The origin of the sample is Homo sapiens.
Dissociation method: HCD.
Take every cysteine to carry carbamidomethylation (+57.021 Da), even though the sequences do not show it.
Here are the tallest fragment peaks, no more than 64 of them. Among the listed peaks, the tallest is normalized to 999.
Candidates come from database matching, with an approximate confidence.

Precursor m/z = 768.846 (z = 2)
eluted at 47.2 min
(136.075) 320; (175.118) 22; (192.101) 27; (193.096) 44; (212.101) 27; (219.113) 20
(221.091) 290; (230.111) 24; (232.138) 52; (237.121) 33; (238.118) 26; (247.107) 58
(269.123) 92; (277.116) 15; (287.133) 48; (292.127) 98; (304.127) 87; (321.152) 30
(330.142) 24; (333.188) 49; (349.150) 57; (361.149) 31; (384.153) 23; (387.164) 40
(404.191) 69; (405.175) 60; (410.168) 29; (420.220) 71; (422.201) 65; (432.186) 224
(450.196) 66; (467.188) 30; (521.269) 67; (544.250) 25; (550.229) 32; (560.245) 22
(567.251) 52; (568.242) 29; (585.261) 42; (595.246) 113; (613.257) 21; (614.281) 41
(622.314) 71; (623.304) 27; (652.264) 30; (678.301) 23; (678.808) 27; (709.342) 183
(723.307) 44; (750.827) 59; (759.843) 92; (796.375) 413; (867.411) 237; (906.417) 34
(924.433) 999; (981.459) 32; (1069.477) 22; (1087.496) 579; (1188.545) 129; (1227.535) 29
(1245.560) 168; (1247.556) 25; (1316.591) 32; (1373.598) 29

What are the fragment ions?
136.08: imm Y; 175.12: y1; 193.10: a2; 212.10: internal AGT-H2O; 221.09: b2; 230.11: internal AGT; 232.14: y2; 287.13: internal GAGT; 292.13: b3; 321.15: a4; 333.19: y3; 349.15: b4; 420.22: y4; 422.20: a5; 432.19: b5-H2O; 450.20: b5; 521.27: y5; 544.25: y11++; 585.26: a6; 595.25: b6-H2O; 613.26: b6; 614.28: y13-H2O++; 622.31: y6; 652.26: b7-H2O; 678.30: y15-H2O++; 678.81: y15-NH3++; 709.34: y7; 723.31: b8-H2O; 759.84: parent-H2O++; 796.38: y8; 867.41: y9; 906.42: y10-H2O; 924.43: y10; 1069.48: y11-H2O; 1087.50: y11; 1188.55: y12; 1245.56: y13; 1316.59: y14

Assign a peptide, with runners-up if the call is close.
* YGAGTYGASSTTSTGR | near certain, 99%

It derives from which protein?
Probable ATP-dependent RNA helicase DDX17 (DDX17, Q92841), residues 655 to 670.